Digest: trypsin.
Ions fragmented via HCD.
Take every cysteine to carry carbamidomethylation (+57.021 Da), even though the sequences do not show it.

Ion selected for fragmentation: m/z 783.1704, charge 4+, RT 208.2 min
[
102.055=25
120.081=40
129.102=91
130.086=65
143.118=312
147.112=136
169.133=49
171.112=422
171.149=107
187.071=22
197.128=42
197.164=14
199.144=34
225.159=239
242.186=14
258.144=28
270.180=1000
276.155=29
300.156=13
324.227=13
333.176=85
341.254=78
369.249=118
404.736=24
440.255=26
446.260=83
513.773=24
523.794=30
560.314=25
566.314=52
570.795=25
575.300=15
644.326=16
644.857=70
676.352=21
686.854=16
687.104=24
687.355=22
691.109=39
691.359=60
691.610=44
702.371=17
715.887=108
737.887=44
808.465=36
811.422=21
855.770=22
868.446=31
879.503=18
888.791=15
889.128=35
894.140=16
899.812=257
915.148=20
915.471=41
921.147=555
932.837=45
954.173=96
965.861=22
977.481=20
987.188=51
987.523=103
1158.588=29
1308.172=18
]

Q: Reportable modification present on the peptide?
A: The answer is yes: oxidation on M13.

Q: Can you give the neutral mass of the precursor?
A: Take the m/z, subtract 1.00728, multiply what remains by 4, and you get 3128.652 Da.

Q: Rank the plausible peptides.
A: GLVVPVIRNVEAM[Oxidation]NFADIERTITELGEK
Probability: 0.99

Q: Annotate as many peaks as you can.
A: 270.18 b3, 921.15 y24(3+), 171.11 b2, 143.12 a2, 147.11 y1, 369.25 b4, 171.15 int. VV-28, 987.52 y26(3+) M+1, 954.17 y25(3+), 129.10 y1-18, 333.18 y3, 446.26 y4, 341.25 a4, 644.86 y11(2+), 130.09 y1-17, 987.19 y26(3+), 169.13 int. VP-28, 737.89 y13(2+), 197.13 int. VP, 120.08 Imm-F, 889.13 y23(3+) M+1, 199.14 int. VV, 868.45 y15(2+), 523.79 y9(2+), 1158.59 y10-17, 276.16 y2, 258.14 y2-18, 102.06 Imm-E, 855.77 y22(3+), 187.07 int. AD, 676.35 y6, 811.42 y14(2+), 977.48 y17(2+), 702.37 y12(2+), 888.79 y23(3+), 575.30 y5, 242.19 a3, 300.16 int. VEA